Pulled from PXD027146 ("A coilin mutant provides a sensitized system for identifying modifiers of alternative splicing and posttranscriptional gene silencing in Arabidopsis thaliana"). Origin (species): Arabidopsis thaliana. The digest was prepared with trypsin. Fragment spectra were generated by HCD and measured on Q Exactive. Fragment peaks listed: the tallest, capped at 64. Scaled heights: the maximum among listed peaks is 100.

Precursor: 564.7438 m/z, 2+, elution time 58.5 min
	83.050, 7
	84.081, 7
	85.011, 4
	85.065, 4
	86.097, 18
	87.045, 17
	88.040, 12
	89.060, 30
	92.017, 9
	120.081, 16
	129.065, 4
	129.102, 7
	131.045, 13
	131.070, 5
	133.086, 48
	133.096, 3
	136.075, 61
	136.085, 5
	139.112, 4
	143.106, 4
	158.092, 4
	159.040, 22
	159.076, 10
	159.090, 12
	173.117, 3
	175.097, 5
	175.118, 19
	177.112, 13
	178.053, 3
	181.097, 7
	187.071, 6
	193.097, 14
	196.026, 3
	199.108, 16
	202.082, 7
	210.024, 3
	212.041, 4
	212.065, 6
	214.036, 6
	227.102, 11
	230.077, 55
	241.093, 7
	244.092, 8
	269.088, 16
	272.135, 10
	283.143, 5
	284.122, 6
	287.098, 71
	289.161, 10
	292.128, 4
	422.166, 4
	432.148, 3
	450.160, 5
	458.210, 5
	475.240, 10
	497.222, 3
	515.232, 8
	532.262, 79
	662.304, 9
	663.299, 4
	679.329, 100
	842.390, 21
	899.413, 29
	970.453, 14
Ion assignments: 88.040 = immonium D | 120.081 = immonium F | 129.065 = AG internal | 131.045 = a1 | 136.075 = immonium Y | 158.092 = y1-NH3 | 159.040 = b1 | 159.090 = immonium W | 175.118 = y1 | 202.082 = a2 | 212.065 = b2-H2O | 230.077 = b2 | 269.088 = b3-H2O | 272.135 = y2-NH3 | 287.098 = b3 | 289.161 = y2 | 292.128 = AGY internal | 422.166 = a4 | 432.148 = b4-H2O | 450.160 = b4 | 458.210 = y3-NH3 | 475.240 = y3 | 515.232 = y4-NH3 | 532.262 = y4 | 662.304 = y5-NH3 | 679.329 = y5 | 842.390 = y6 | 899.413 = y7 | 970.453 = y8
Best hit: (carb)-DAGYFGWNR
Confidence: very likely
PTMs: carbamylation on the N-terminus | Chemical formula: C51H65N15O15 | Calculated monoisotopic mass: 1127.4785 Da | Precursor mass error: -4.8 ppm | Matched intensity: 67% | Cleavages seen: 8 of 8 | Neutral mass: 1127.473 Da | Stretches of unproven order: none